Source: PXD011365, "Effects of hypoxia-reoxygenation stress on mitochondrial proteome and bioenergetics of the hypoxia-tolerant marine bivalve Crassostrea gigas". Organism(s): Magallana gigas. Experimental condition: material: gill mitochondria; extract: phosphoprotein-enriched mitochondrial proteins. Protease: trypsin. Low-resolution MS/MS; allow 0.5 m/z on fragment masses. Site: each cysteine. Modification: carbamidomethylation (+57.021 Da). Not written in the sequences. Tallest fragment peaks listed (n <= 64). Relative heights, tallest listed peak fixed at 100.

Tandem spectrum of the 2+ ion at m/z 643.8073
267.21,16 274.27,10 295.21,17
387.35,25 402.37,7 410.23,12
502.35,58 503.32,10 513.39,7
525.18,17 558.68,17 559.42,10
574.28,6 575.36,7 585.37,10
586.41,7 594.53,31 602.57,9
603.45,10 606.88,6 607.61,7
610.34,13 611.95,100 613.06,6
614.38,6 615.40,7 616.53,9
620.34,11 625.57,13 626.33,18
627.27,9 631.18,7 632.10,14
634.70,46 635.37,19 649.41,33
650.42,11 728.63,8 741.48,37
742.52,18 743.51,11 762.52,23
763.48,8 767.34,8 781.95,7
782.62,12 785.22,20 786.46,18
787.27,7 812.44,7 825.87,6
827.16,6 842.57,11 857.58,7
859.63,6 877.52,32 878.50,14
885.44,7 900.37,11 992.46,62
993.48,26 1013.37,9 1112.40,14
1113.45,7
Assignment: M(ox)FDDLFDLVR
Certainty: 99%
Competing matches: -
Modified residues: oxidation on M1; Calculated monoisotopic mass: 1285.6013 Da; Precursor error: -1.0 ppm; Explained intensity: 49%; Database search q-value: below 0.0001; Measured neutral mass: 1285.600 Da
What each peak is:
267.21,16[a(2)] 274.27,10[y(2)] 295.21,17[b(2)]
387.35,25[y(3)] 402.37,7[?] 410.23,12[b(3)]
502.35,58[y(4)] 503.32,10[y(4) 13C] 513.39,7[?]
525.18,17[b(4)] 558.68,17[?] 559.42,10[?]
574.28,6[?] 575.36,7[?] 585.37,10[?]
586.41,7[?] 594.53,31[?] 602.57,9[?]
603.45,10[?] 606.88,6[?] 607.61,7[?]
610.34,13[?] 611.95,100[?] 613.06,6[?]
614.38,6[?] 615.40,7[?] 616.53,9[?]
620.34,11[b(5)-H2O] 625.57,13[?] 626.33,18[?]
627.27,9[?] 631.18,7[?] 632.10,14[?]
634.70,46[prec-H2O++] 635.37,19[?] 649.41,33[y(5)]
650.42,11[y(5) 13C] 728.63,8[?] 741.48,37[?]
742.52,18[?] 743.51,11[?] 762.52,23[y(6)]
763.48,8[y(6) 13C] 767.34,8[b(6)-H2O] 781.95,7[?]
782.62,12[?] 785.22,20[b(6)] 786.46,18[?]
787.27,7[?] 812.44,7[?] 825.87,6[?]
827.16,6[?] 842.57,11[?] 857.58,7[?]
859.63,6[y(7)-H2O] 877.52,32[y(7)] 878.50,14[y(7) 13C]
885.44,7[?] 900.37,11[b(7)] 992.46,62[y(8)]
993.48,26[y(8) 13C] 1013.37,9[b(8)] 1112.40,14[b(9)]
1113.45,7[b(9) 13C]